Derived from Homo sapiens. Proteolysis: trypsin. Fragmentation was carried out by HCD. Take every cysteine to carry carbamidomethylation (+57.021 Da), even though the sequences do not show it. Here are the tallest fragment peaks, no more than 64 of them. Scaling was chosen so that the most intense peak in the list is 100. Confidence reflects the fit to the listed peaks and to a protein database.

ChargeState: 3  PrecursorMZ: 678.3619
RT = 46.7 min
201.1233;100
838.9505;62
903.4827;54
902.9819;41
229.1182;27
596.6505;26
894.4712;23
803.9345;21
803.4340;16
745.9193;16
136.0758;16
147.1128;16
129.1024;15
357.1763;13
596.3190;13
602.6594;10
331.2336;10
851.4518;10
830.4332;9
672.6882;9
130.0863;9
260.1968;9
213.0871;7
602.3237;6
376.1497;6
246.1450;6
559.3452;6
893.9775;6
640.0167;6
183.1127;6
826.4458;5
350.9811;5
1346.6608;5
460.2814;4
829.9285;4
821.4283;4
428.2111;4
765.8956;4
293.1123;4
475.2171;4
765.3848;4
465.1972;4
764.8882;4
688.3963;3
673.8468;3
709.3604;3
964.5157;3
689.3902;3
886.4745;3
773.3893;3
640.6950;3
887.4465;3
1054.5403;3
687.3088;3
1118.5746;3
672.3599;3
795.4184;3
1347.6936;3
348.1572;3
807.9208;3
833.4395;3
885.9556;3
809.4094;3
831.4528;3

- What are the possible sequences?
  * DLQADNQRLKYEVEALK	99%

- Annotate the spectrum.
  a2 201.1233, y14^2 838.9505, y15^2 iso1 903.4827, y15^2 902.9819, b2 229.1182, y15-NH3^2 894.4712, y13^2 iso1 803.9345, y13^2 803.4340, y12^2 745.9193, imm. Y 136.0758, y1 147.1128, y1-H2O 129.1024, b3 357.1763, y15^3 iso1 602.6594, y3 331.2336, y7 851.4518, y14-NH3^2 830.4332, p-NH3^3 672.6882, y1-NH3 130.0863, y2 260.1968, y15^3 602.3237, y5 559.3452, y15-H2O^2 893.9775, y16^3 640.0167, y4 460.2814, b4 428.2111, int YE 293.1123, b15^2 887.4465, p-H2O^3 672.3599, y7-H2O 833.4395